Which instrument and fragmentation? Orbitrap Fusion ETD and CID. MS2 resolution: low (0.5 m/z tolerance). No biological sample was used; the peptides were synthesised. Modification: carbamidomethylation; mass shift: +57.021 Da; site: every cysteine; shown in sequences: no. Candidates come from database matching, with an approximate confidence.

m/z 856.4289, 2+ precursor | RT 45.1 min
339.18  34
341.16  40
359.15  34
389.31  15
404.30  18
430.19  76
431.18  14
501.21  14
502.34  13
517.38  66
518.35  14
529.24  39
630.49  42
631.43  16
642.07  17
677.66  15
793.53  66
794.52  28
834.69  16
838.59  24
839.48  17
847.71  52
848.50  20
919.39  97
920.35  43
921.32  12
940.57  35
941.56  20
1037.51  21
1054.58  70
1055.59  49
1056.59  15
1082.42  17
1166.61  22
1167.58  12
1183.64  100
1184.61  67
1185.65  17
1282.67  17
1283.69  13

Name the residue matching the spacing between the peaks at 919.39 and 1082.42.
They sit 163.03 apart, and that matches tyrosine (Y) (residue mass 163.06).

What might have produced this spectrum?
(-17.03)-QSCAVENFYILTRK
Confidence: 99%

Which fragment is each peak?
- 341.16: b3-H2O
- 359.15: b3
- 404.30: y3
- 430.19: b4
- 431.18: b4 isotope
- 501.21: a5
- 517.38: y4
- 518.35: y4 isotope
- 529.24: b5
- 630.49: y5
- 631.43: y5 isotope
- 642.07: y10++
- 677.66: y11++
- 793.53: y6
- 794.52: y6 isotope
- 847.71: prec-H2O++
- 919.39: b8
- 920.35: b8 isotope
- 940.57: y7
- 941.56: y7 isotope
- 1054.58: y8
- 1055.59: y8 isotope
- 1082.42: b9
- 1166.61: y9-NH3
- 1167.58: y9-NH3 isotope
- 1183.64: y9
- 1184.61: y9 isotope
- 1282.67: y10
- 1283.69: y10 isotope

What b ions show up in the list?
b3, b4, b5, b8 and b9.

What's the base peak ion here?
You are looking at y9 at m/z 1183.64, which corresponds to the last 9 residues (ENFYILTRK), charge 1+.

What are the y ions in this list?
y3, y4, y5, y6, y7, y8, y9, y10 and y11.

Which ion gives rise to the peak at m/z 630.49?
m/z 630.49 is labelled y5, which refers to the last 5 residues (ILTRK), charge 1+.